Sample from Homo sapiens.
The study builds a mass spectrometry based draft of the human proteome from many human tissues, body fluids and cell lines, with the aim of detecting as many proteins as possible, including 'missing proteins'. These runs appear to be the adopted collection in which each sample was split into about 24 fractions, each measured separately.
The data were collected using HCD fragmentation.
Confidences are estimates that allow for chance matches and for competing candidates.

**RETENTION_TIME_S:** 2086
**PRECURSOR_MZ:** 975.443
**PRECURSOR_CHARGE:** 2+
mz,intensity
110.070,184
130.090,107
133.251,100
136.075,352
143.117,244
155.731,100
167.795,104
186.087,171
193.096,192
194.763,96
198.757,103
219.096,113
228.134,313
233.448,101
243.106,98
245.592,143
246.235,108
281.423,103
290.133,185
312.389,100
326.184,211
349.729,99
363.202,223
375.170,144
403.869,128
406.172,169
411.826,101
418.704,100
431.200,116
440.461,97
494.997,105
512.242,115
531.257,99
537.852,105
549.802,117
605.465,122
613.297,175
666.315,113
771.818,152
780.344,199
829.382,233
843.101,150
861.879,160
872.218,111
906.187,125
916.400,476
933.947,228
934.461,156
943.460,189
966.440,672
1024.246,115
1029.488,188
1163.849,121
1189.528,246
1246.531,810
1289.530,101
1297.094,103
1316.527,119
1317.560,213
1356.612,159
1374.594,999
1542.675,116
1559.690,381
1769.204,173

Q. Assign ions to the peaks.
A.
1374.594,y14
1246.531,y12
966.440,p-H2O^2
916.400,y9
1559.690,y16
136.075,imm(Y)
228.134,b3
1189.528,y11
143.117,a2
829.382,y8
1317.560,y13
326.184,y3
780.344,y16^2
1029.488,y10
110.070,imm(H)
613.297,y6
186.087,internal GQ
406.172,internal GYGQ
861.879,y17^2
1356.612,y14-H2O
771.818,y16-NH3^2
1542.675,y16-NH3
512.242,y5

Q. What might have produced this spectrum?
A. GIGYGQGAGC[Carbamidomethyl]LSTDTGEHLG (fairly high, 90%)

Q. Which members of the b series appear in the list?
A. b3.